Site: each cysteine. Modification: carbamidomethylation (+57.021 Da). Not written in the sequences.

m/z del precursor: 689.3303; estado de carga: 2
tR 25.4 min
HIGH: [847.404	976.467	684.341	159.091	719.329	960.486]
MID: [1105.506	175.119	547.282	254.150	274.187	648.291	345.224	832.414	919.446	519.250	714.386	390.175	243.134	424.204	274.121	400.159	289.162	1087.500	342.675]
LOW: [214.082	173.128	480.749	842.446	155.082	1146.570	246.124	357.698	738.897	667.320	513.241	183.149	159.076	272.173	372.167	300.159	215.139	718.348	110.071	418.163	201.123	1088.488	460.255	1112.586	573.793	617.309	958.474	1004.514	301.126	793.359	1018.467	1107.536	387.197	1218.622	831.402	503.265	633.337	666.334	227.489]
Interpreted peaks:
  175.119 y1 +R
  274.187 y2 +V
  345.224 y3 +A
  460.255 y4 +D
  547.282 y5 +S
  684.341 y6 +H
  342.675 y6++
  847.404 y7 +Y
  424.204 y7++
  960.486 y8 +L
  480.749 y8++
  1146.570 y9 +W
  573.793 y9++
  617.309 y10++ +S
  666.334 y6-H2O
  667.320 y6-NH3
  214.082 b3-H2O
  400.159 b4-H2O
  513.241 b5-H2O
  246.124 internal SW-CO
  274.121 internal SW
  110.071 imm. H
  159.091 imm. W
Proposed peptides: {"GSSWLYHSDAVR": "99%"}
Monoisotopic mass: 1376.6473 Da
Precursor mass error: -0.9 ppm
Explained intensity: 50%
Bonds covered: 10 of 11
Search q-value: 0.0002
Neutral mass: 1376.646 Da

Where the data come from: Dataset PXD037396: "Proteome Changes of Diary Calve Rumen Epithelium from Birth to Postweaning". The sample was prepared from Bos taurus. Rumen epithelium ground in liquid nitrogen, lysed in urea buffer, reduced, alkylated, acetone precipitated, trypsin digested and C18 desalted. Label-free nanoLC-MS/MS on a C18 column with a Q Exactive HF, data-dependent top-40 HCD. Sample conditions: strain: Holstein; material: rumen epithelium. The proteins were cleaved with trypsin. The spectra come from Q Exactive HF, and fragmentation was by HCD.